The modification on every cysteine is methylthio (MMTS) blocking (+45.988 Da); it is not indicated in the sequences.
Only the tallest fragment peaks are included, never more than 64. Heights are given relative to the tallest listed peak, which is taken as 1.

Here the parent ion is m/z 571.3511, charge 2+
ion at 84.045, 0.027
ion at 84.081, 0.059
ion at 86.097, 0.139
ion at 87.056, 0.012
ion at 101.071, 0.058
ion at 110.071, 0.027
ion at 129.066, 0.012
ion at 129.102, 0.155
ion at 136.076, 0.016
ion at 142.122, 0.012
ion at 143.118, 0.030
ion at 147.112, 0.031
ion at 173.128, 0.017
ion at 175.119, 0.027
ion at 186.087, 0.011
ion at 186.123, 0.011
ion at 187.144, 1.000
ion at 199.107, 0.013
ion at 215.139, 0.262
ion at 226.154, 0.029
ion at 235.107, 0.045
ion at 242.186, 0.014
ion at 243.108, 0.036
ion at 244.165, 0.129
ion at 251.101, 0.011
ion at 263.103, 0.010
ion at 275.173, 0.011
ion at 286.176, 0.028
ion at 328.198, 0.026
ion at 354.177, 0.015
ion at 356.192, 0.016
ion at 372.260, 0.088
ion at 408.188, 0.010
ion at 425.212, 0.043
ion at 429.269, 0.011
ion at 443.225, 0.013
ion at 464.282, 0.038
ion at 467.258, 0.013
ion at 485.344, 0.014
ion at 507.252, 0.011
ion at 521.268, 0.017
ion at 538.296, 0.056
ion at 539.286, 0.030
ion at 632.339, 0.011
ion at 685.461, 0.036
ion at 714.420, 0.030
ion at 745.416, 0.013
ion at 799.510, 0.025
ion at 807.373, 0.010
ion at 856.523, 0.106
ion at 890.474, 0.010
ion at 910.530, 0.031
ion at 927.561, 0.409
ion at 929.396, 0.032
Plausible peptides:
1. TIAGNLSIKPK: confident, 99%
Chemical formula: C51H92N14O15 | Monoisotopic mass: 1140.6867 Da | Precursor error: +0.9 ppm | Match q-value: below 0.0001 | Source protein: Probable transporter AQR1 (AQR1, P53943) | Location: 282-292 | Species: Saccharomyces cerevisiae | Order not fixed by the main ion series: T1-I2, L6-S7
Peak annotations:
ion at 84.045, 0.027 = ?
ion at 84.081, 0.059 = K-NH3 immonium
ion at 86.097, 0.139 = L/I immonium
ion at 87.056, 0.012 = N immonium
ion at 101.071, 0.058 = AG-CO internal
ion at 110.071, 0.027 = ?
ion at 129.066, 0.012 = AG internal
ion at 129.102, 0.155 = y1-H2O
ion at 136.076, 0.016 = ?
ion at 142.122, 0.012 = ?
ion at 143.118, 0.030 = ?
ion at 147.112, 0.031 = y1
ion at 173.128, 0.017 = ?
ion at 175.119, 0.027 = ?
ion at 186.087, 0.011 = ?
ion at 186.123, 0.011 = ?
ion at 187.144, 1.000 = a2
ion at 199.107, 0.013 = ?
ion at 215.139, 0.262 = b2
ion at 226.154, 0.029 = y2-H2O
ion at 235.107, 0.045 = ?
ion at 242.186, 0.014 = IK internal
ion at 243.108, 0.036 = AGN internal
ion at 244.165, 0.129 = y2
ion at 251.101, 0.011 = ?
ion at 263.103, 0.010 = ?
ion at 275.173, 0.011 = ?
ion at 286.176, 0.028 = b3
ion at 328.198, 0.026 = ?
ion at 354.177, 0.015 = ?
ion at 356.192, 0.016 = IAGN internal
ion at 372.260, 0.088 = y3
ion at 408.188, 0.010 = ?
ion at 425.212, 0.043 = ?
ion at 429.269, 0.011 = ?
ion at 443.225, 0.013 = ?
ion at 464.282, 0.038 = y9^2
ion at 467.258, 0.013 = ?
ion at 485.344, 0.014 = y4
ion at 507.252, 0.011 = ?
ion at 521.268, 0.017 = ?
ion at 538.296, 0.056 = ?
ion at 539.286, 0.030 = ?
ion at 632.339, 0.011 = ?
ion at 685.461, 0.036 = y6
ion at 714.420, 0.030 = ?
ion at 745.416, 0.013 = ?
ion at 799.510, 0.025 = y7
ion at 807.373, 0.010 = ?
ion at 856.523, 0.106 = y8
ion at 890.474, 0.010 = ?
ion at 910.530, 0.031 = y9-NH3
ion at 927.561, 0.409 = y9
ion at 929.396, 0.032 = ?

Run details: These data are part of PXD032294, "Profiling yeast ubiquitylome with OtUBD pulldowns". Source organism: Saccharomyces cerevisiae. Experimental condition: material: whole cell lysate, affinity pulldown eluate; medium: YPD; time: mid-exponential phase. enzyme=trypsin. The data come from Q Exactive.